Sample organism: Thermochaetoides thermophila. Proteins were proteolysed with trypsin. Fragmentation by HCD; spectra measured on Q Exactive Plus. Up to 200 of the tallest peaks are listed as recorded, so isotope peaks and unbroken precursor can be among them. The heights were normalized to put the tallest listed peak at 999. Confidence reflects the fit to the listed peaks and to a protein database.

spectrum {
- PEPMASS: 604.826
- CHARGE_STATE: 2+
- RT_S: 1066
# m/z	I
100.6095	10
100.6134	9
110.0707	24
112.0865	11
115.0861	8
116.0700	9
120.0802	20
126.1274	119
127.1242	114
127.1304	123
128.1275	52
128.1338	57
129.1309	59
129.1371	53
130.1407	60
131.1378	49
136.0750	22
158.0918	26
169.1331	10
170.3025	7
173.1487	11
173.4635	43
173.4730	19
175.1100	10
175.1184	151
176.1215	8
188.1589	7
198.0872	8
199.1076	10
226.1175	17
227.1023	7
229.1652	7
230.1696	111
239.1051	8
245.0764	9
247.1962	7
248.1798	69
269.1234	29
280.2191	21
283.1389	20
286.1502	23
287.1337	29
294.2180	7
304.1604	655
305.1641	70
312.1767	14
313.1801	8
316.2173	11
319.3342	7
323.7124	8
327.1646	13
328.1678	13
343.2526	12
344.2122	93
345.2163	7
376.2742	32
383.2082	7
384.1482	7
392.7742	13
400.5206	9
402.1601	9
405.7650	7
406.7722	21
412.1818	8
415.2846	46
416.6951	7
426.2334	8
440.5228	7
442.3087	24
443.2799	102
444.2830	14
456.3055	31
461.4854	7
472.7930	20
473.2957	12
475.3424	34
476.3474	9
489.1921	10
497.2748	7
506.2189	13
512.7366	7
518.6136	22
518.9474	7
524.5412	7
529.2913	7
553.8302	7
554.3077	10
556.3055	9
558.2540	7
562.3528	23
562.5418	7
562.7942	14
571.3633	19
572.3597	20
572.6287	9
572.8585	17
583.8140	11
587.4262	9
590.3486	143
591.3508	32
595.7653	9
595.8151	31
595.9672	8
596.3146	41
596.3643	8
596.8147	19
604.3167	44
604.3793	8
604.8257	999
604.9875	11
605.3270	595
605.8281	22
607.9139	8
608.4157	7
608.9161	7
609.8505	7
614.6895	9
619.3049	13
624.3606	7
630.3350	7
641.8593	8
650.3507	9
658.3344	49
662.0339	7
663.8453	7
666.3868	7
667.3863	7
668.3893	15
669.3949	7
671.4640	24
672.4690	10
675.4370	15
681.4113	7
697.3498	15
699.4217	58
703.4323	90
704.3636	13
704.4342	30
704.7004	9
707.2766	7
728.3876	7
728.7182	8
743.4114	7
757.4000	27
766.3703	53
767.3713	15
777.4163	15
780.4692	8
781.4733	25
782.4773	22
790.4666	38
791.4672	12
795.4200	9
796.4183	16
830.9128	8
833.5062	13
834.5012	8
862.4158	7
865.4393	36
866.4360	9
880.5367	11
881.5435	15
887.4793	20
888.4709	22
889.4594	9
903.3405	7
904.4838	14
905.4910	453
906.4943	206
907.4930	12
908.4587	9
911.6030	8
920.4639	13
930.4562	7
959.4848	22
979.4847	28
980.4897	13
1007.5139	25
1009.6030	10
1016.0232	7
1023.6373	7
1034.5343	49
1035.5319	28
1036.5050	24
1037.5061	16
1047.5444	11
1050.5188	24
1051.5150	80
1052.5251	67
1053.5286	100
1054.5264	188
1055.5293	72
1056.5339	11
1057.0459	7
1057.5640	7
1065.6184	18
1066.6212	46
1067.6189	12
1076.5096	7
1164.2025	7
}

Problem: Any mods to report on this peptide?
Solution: Yes, namely a TMT 6/10/11-plex tag on the N-terminus.

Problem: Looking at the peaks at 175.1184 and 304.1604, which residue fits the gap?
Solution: The match is glutamate (E): gap 129.0420, residue mass 129.0426.

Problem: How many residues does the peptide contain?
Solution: It contains 8 residues.

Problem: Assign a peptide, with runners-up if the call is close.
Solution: [TMT6plex]-NVFISDER
Est. probability: 99%

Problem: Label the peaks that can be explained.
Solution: prec++ = 604.8257 | y2 = 304.1604 | prec++ isotope = 605.3270 | b6 = 905.4910 | b6 isotope = 906.4943 | y1 = 175.1184 | b3 = 590.3486 | reporter ion = 127.1304 | reporter ion = 126.1274 | reporter ion = 127.1242 | cleaved tag = 230.1696 | b2 = 443.2799 | b1 = 344.2122 | b4 = 703.4323 | y2 isotope = 305.1641 | reporter ion = 130.1407 | reporter ion = 129.1309 | reporter ion = 128.1338 | reporter ion = 129.1371 | y6 = 766.3703 | reporter ion = 128.1275 | b7 = 1034.5343 | reporter ion = 131.1378 | a2 = 415.2846 | prec-NH3++ = 596.3146 | b5 = 790.4666 | y7 = 865.4393 | b3 isotope = 591.3508 | prec-H2O++ = 595.8151 | b4 isotope = 704.4342 | y2-NH3 = 287.1337 | b7 isotope = 1035.5319 | y1-NH3 = 158.0918 | y2-H2O = 286.1502 | a3 = 562.3528 | b6-NH3 = 888.4709 | prec++ 2nd isotope = 605.8281 | b6-H2O = 887.4793 | immonium F = 120.0802 | prec-NH3++ isotope = 596.8147 | a4 = 675.4370 | y6 isotope = 767.3713 | b2 isotope = 444.2830 | y5 = 619.3049 | y4 = 506.2189 | b6 2nd isotope = 907.4930 | b5 isotope = 791.4672 | a1 = 316.2173 | immonium R-NH3 = 112.0865 | y4-NH3 = 489.1921 | y7 isotope = 866.4360 | y3-NH3 = 402.1601 | internal-DE = 245.0764 | y1 isotope = 176.1215 | b1 isotope = 345.2163

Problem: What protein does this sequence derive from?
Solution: Uncharacterized protein (CTHT_0036840, G0S7M3, Chaetomium thermophilum), residues 157 to 164.

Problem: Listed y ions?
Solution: y1, y2, y4, y5, y6 and y7.

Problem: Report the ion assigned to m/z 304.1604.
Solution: The peak at m/z 304.1604 is assigned to y2, which represents the last 2 residues (ER), charge 1+.

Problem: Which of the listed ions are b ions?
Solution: b1, b2, b3, b4, b5, b6 and b7.